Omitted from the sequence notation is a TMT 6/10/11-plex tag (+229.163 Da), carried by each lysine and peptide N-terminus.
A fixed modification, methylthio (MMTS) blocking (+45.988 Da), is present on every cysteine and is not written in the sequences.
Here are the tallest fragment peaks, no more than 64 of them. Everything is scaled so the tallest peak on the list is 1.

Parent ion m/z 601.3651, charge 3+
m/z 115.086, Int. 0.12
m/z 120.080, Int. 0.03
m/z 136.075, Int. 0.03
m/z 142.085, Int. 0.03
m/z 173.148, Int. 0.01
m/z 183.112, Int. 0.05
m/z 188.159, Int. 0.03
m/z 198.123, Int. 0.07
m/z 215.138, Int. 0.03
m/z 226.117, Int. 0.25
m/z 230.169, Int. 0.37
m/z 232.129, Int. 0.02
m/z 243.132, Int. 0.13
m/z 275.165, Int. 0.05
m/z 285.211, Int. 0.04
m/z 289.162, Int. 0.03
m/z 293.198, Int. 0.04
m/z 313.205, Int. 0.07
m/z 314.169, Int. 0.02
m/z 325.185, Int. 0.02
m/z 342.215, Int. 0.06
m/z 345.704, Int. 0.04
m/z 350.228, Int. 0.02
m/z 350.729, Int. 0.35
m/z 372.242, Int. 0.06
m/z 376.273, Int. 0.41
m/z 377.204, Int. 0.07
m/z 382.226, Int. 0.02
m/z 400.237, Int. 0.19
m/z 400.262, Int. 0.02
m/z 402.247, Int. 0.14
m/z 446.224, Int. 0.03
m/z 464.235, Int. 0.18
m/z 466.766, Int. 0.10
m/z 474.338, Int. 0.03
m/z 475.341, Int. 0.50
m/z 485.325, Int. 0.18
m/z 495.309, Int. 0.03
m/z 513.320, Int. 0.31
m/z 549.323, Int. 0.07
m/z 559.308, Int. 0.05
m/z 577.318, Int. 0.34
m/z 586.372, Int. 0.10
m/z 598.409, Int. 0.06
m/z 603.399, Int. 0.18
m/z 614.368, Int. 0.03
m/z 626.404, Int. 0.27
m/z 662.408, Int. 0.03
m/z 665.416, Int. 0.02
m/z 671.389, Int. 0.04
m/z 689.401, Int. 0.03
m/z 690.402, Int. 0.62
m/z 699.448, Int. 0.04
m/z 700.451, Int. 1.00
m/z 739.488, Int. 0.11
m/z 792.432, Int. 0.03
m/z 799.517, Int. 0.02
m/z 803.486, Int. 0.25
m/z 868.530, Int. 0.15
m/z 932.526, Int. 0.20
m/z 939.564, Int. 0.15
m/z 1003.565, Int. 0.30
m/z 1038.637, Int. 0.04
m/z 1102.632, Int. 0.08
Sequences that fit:
* M[Oxidation]SLILEAVPQVK [almost certain, 99%]
Modifications: oxidation on M1
Elemental formula: C76[13C]8H146N16[15N]2O22S
Calculated monoisotopic mass: 1801.0789 Da
Precursor error: -3.0 ppm
Intensity explained: 83%
Bonds covered: 11 of 11
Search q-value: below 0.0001
Protein's organism: Rattus norvegicus
Residues the ladder does not order: none
Matched peaks: 198.12: int. PQ-CO, 215.14: int. LE-CO, 226.12: int. PQ, 230.17: cleaved tag, 243.13: int. LE, 314.17: int. LEA, 325.19: int. VPQ, 342.22: y4-NH3^2, 350.73: y4^2, 376.27: y1, 377.20: b1, 400.24: b2-CH4SO, 400.26: y5^2, 446.22: b2-H2O, 464.24: b2, 475.34: y2, 513.32: b3-CH4SO, 549.32: a3, 559.31: b3-H2O, 577.32: b3, 586.37: y3-NH3, 603.40: y3, 626.40: b4-CH4SO, 662.41: a4, 690.40: b4, 700.45: y4, 739.49: b5-CH4SO, 799.52: y5, 803.49: b5, 868.53: b6-CH4SO, 932.53: b6, 939.56: b7-CH4SO, 1003.57: b7, 1038.64: b8-CH4SO, 1102.63: b8

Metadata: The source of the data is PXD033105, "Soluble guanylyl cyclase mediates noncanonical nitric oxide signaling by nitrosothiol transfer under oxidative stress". Species in the dataset: Mus musculus and Rattus norvegicus. The protease used was trypsin. Mass spectrometer: Q Exactive HF.